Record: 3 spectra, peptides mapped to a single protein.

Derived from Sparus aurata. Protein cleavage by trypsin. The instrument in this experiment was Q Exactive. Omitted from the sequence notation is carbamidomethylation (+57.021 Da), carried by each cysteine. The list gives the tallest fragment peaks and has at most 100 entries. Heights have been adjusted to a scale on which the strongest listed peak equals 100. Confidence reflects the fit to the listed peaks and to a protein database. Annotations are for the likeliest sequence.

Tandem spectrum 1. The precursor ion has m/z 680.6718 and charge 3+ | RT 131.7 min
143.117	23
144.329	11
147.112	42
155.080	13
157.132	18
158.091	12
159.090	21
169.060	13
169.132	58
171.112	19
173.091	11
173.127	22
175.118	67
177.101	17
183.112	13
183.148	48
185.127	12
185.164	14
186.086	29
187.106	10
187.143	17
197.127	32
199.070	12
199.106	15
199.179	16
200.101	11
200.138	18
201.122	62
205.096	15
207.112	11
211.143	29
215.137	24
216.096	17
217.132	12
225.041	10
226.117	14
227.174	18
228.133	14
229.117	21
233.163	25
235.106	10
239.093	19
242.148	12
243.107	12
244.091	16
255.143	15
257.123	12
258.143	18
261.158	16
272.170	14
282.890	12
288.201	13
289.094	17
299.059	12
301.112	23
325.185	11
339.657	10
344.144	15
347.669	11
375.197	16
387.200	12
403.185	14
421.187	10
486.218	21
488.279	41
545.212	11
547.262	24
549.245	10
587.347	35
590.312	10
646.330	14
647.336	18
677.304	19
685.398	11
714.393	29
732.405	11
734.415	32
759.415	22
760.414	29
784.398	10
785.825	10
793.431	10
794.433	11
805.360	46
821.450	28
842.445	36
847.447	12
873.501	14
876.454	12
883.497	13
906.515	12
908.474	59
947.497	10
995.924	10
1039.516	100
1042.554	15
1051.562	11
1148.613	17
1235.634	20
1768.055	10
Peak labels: 175.118 [y1+] | 375.197 [y3+] | 488.279 [y4+] | 587.347 [y5+] | 734.415 [y6+] | 821.450 [y7+] | 908.474 [y8+] | 1039.516 [y9+] | 1235.634 [y11+] | 261.158 [b2+] | 421.187 [b3+] | 549.245 [b4+] | 677.304 [b5+] | 805.360 [b6+] | 158.091 [y1-NH3+] | 233.163 [a2+] | 325.185 [QPV internal] | 545.212 [CQQQ internal]
ID: FLCQQQPVMSSFVLAER (prob. 99%)
Probable second peptide in the scan: DIDAAILVGSMPR, charge 2, m/z 679.36; its peaks: 229.117 [b2+] | 272.170 [y2+] | 344.144 [b3+] | 486.218 [b5+] | 547.262 [y5+] | 646.330 [y6+] | 759.415 [y7+]

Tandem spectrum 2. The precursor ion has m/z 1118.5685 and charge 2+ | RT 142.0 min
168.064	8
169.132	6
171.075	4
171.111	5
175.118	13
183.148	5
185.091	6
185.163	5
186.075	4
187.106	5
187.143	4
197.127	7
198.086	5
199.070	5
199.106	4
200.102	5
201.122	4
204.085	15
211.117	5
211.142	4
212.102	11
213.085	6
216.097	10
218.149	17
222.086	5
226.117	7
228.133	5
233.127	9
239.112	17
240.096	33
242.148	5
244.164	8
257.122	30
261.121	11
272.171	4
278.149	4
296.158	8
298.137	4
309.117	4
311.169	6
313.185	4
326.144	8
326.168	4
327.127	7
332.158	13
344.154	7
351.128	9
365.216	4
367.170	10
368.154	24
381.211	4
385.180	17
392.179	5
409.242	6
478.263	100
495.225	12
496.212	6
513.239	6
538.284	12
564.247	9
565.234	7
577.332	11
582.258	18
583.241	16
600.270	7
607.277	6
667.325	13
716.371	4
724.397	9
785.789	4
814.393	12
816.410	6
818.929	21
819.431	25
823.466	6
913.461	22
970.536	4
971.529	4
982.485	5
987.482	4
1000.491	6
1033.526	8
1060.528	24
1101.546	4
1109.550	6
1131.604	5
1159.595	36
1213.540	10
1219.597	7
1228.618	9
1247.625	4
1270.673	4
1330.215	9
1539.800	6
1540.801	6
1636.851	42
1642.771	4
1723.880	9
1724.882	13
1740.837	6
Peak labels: 218.149 [y2+] | 381.211 [y3+] | 478.263 [y4+] | 577.332 [y5+] | 724.397 [y6+] | 823.466 [y7+] | 970.536 [y8+] | 1228.618 [y10+] | 1539.800 [y13+] | 1636.851 [y14+] | 818.929 [y14++] | 1723.880 [y15+] | 257.122 [b2+] | 385.180 [b3+] | 513.239 [b4+] | 600.270 [b5+] | 201.122 [y2-NH3+] | 239.112 [b2-H2O+] | 240.096 [b2-NH3+] | 367.170 [b3-H2O+] | 368.154 [b3-NH3+] | 495.225 [b4-H2O+] | 496.212 [b4-NH3+] | 582.258 [b5-H2O+] | 583.241 [b5-NH3+] | 1642.771 [b14-NH3+] | 1740.837 [b15-H2O+] | 1109.550 [prec-H2O++] | 169.132 [VP-CO internal] | 171.111 [PT-CO internal] | 185.091 [SP internal] | 197.127 [VP internal] | 198.086 [QS-H2O internal] | 199.106 [PT internal] | 216.097 [QS internal] | 233.127 [PY-CO internal] | 261.121 [PY internal] | 278.149 [PPT-H2O internal] | 296.158 [PPT internal] | 326.144 [QQS-H2O internal] | 332.158 [PYA internal] | 344.154 [QQS internal] | 409.242 [PPTL internal] | 538.284 [PPTLE internal] | 667.325 [PPTLEE internal] | 819.431 [y14++ isotope] | 1540.801 [y13+ isotope] | 1724.882 [y15+ isotope]
ID: QQQQSPPTLEEFVFVPYAK (prob. 99%)

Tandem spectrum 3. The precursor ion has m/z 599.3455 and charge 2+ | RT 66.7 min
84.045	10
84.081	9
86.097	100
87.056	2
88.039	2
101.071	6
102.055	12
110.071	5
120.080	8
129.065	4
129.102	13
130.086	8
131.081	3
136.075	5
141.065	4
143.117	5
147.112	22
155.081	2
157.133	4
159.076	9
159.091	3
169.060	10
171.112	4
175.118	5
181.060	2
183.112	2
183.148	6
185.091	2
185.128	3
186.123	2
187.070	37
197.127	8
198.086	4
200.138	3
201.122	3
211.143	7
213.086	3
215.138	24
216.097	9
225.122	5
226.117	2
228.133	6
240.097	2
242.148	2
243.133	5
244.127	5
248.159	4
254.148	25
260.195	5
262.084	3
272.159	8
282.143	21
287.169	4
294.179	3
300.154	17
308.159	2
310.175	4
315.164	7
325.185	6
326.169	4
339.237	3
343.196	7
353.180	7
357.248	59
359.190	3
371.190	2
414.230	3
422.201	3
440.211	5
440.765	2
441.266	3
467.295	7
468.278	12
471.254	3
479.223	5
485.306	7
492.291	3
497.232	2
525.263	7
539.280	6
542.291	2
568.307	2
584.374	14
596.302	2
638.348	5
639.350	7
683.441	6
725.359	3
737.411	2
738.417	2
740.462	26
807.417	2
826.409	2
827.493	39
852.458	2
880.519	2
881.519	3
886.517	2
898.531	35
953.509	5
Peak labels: 147.112 [y1+] | 260.195 [y2+] | 357.248 [y3+] | 485.306 [y4+] | 584.374 [y5+] | 683.441 [y6+] | 740.462 [y7+] | 827.493 [y8+] | 898.531 [y9+] | 187.070 [b2+] | 300.154 [b3+] | 371.190 [b4+] | 129.102 [y1-H2O+] | 130.086 [y1-NH3+] | 339.237 [y3-H2O+] | 467.295 [y4-H2O+] | 468.278 [y4-NH3+] | 880.519 [y9-H2O+] | 440.765 [y9-H2O++] | 169.060 [b2-H2O+] | 282.143 [b3-H2O+] | 353.180 [b4-H2O+] | 440.211 [b5-H2O+] | 497.232 [b6-H2O+] | 596.302 [b7-H2O+] | 102.055 [a1+] | 159.076 [a2+] | 272.159 [a3+] | 343.196 [a4+] | 143.117 [GI-CO internal] | 157.133 [IA-CO internal] | 171.112 [GI internal] | 183.148 [PL-CO internal] | 185.128 [IA internal] | 198.086 [ASG-H2O internal] | 200.138 [VQ-CO internal] | 211.143 [PL internal] | 216.097 [ASG internal] | 226.117 [QP internal] | 228.133 [VQ internal] | 242.148 [GIA internal] | 244.127 [SGV internal] | 315.164 [ASGV internal] | 325.185 [VQP internal] | 84.045 [E-H2O immonium] | 84.081 [K-NH3 immonium] | 86.097 [L/I immonium] | 101.071 [Q immonium]
ID: EGIASGVVQPLK (prob. 99%)

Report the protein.
Fatty acid synthase (FASN, A0A671VFH0).